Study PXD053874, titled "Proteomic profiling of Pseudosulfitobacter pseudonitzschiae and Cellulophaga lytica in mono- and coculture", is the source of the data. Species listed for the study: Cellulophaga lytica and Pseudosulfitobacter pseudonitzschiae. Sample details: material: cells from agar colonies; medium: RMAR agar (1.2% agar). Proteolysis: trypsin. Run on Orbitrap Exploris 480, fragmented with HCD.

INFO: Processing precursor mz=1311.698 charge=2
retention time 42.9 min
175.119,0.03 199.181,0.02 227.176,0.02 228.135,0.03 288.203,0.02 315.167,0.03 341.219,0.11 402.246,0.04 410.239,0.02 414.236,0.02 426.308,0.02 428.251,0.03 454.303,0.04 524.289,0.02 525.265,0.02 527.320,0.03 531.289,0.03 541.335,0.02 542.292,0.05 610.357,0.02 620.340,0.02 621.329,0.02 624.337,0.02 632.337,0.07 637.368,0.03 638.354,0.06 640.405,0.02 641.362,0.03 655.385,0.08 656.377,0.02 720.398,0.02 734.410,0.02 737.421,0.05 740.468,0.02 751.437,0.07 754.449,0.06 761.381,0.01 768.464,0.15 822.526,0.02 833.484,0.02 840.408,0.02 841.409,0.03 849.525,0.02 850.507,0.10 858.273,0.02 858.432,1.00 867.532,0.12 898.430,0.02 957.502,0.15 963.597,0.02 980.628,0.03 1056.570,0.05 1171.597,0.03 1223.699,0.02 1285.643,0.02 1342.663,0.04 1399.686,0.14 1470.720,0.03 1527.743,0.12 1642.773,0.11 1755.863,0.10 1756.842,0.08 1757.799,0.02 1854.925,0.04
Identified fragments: 175.119: y1, 288.203: y2, 402.246: y3, 531.289: y4, 632.337: y5, 761.381: y6, 858.432: y7, 957.502: y8, 1056.570: y9, 1171.597: y10, 1285.643: y11, 1342.663: y12, 1399.686: y13, 1470.720: y14, 1527.743: y15, 1642.773: y16, 1755.863: y17, 1854.925: y18, 227.176: b2, 341.219: b3, 454.303: b4, 541.335: b5, 655.385: b6, 768.464: b7, 867.532: b8, 1223.699: b12, 841.409: y7-17, 637.368: b6-18, 638.354: b6-17, 751.437: b7-17, 849.525: b8-18, 850.507: b8-17, 963.597: b9-17, 199.181: a2, 426.308: a4, 740.468: a7, 228.135: int IN, 315.167: int NLS, 414.236: int SNLV, 428.251: int INLS
Matches:
#1 IINLSNLVIDGAGGNDVVPETENLR (prob. 0.99)
PTMs: none
Monoisotopic mass: 2621.3661 Da
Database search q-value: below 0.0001
Observed mass: 2621.381 Da
Order not fixed by the main ion series: none